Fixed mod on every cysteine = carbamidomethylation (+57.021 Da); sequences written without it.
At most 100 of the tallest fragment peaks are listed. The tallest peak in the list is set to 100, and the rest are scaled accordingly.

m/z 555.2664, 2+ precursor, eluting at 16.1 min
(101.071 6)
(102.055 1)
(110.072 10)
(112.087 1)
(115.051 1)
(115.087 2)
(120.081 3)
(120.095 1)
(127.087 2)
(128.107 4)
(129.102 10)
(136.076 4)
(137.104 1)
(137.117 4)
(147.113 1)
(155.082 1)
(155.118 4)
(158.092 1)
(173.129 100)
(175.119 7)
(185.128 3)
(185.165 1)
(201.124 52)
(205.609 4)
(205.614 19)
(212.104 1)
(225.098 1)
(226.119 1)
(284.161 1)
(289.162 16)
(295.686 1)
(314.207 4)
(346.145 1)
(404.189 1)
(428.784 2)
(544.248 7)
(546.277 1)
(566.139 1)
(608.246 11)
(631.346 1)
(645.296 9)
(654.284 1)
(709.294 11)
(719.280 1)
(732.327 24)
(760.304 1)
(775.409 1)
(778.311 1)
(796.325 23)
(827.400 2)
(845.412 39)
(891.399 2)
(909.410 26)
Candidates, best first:
#1 TVLSTGM(ox)DNR	very high
Formula: C43H76N14O18S | Precursor mass error: -0.0 ppm | Matched intensity: 77% | Cleavages seen: 7 of 9 | Protein: DNA replication ATP-dependent helicase/nuclease DNA2 (DNA2, P51530) | Position in protein: 37-46
Assignments: imm. R-NH3 (112.087); y1-NH3 (158.092); a2 (173.129); y1 (175.119); b2 (201.124); y2 (289.162); b3 (314.207); y6-H2O^2+ (346.145); y3 (404.189); y5-CH4SO (544.248); y5 (608.246); y6-CH4SO (645.296); y6 (709.294); y7-CH4SO (732.327); y7-H2O (778.311); y7 (796.325); y8-CH4SO (845.412); y8-H2O (891.399); y8 (909.410)

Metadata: Organism of origin: Homo sapiens. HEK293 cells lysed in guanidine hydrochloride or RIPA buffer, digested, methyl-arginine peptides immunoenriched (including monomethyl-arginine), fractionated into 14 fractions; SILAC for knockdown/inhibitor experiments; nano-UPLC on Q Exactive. Experimental condition: strain: HEK293; material: cells; method: SILAC labelling; fraction: 04. Digestion was done with trypsin. Fragmentation type: HCD.